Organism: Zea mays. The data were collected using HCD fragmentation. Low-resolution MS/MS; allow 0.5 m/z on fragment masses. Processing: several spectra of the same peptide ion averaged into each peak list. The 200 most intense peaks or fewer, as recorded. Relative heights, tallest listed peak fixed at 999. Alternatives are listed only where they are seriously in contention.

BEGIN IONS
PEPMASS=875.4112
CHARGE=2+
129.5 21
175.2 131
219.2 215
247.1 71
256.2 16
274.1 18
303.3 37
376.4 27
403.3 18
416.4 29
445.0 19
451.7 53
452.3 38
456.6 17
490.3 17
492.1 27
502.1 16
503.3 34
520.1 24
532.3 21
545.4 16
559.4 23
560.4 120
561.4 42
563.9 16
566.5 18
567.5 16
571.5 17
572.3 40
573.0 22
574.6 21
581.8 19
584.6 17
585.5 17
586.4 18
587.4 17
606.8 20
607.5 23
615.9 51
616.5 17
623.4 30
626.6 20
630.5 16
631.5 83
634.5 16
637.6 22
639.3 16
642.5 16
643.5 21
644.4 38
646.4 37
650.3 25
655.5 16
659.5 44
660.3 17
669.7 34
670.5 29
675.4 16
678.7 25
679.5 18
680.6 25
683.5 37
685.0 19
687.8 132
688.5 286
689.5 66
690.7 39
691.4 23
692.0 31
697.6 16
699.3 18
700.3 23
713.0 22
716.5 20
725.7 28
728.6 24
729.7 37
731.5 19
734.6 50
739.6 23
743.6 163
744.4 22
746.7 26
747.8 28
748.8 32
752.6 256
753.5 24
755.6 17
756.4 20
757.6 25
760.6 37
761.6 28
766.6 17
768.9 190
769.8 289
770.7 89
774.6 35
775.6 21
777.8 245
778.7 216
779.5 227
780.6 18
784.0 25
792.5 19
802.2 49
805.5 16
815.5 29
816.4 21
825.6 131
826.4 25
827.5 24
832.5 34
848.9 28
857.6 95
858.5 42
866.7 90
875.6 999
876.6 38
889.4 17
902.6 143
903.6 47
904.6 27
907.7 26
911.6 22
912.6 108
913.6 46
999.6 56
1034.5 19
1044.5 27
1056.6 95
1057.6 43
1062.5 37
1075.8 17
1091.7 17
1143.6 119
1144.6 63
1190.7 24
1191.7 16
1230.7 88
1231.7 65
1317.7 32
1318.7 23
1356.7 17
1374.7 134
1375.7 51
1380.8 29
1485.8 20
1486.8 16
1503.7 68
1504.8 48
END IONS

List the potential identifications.
FVEGSSSGSSHGAGSLQR 99%

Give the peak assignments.
y_1	175.2
y_2	303.3
y_3	416.4
y_4	503.3
y_5	560.4
y_6	631.5
y_7	688.5
y_8	825.6
y_9	912.6
y_10	999.6
y_11	1056.6
y_12	1143.6
y_13	1230.7
y_13^2	615.9
y_14	1317.7
y_14^2	659.5
y_15	1374.7
y_15^2	687.8
y_16	1503.7
y_16^2	752.6
y_17^2	802.2
b_2	247.1
b_3	376.4
b_6	607.5
b_11	1062.5
b_13	1190.7
y_15-H2O	1356.7
y_16-H2O	1485.8
b_11-H2O	1044.5
a_2	219.2
a_11	1034.5
p-H2O^2	866.7
y_5+i	561.4
y_7+i	689.5
y_8+i	826.4
y_9+i	913.6
y_11+i	1057.6
y_12+i	1144.6
b_13+i	1191.7
y_13+i	1231.7
y_14+i	1318.7
y_15+i	1375.7
y_16+i	1504.8

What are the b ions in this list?
b2, b3, b6, b11 and b13.

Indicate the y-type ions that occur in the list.
y1, y2, y3, y4, y5, y6, y7, y8, y9, y10, y11, y12, y13, y14, y15, y16 and y17.